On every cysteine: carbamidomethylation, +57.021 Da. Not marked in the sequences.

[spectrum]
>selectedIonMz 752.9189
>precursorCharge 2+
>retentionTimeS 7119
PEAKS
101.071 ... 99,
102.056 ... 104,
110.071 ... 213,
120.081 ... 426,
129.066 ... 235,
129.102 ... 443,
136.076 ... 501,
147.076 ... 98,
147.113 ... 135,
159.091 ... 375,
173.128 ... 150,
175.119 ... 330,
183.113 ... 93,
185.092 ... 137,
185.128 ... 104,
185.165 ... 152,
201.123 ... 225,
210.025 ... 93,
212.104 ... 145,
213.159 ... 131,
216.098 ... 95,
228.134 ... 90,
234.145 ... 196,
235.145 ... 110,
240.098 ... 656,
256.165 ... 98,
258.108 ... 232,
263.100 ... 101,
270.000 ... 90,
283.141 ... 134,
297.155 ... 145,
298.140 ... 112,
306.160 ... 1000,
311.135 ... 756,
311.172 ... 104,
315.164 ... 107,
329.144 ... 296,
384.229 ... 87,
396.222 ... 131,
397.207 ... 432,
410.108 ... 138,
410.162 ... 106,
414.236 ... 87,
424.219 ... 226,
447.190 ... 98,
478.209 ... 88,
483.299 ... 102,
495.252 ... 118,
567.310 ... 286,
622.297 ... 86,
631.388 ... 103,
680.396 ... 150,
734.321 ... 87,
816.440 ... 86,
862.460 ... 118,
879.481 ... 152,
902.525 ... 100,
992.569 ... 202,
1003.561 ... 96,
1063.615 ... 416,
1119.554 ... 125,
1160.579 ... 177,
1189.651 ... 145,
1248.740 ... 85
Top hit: EQALALQALGIYSK
Confidence: 0.99
Next best: none
Molecular formula: C68H113N17O21 | Mass error: -4.3 ppm | Share of listed intensity explained: 45% | Bond coverage: 10 of 13 | Protein: Adenylate kinase (DPMN_010541, A0A9D4S119) | Neutral mass: 1503.823 Da
Ions assigned: {"101.07": "imm Q", "102.06": "a1+", "129.10": "y1-H2O+", "136.08": "imm Y", "147.11": "y1+", "234.15": "y2+", "240.10": "b2-H2O+", "256.17": "internal ALA", "258.11": "b2+", "311.14": "b3-H2O+", "329.14": "b3+", "397.21": "y3+", "424.22": "b4-H2O+", "495.25": "b5-H2O+", "567.31": "y5+", "680.40": "y6+", "862.46": "y8-NH3+", "879.48": "y8+", "992.57": "y9+", "1063.62": "y10+"}

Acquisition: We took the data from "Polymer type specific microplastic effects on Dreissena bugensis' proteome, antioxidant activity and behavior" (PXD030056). The sample was obtained from Dreissena rostriformis bugensis. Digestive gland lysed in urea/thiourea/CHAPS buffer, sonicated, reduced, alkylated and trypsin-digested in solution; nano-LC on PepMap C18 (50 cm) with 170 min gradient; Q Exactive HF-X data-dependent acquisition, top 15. Recorded for this sample: material: digestive gland. Protein digestion was performed with trypsin. The peptides were measured on Q Exactive HF-X.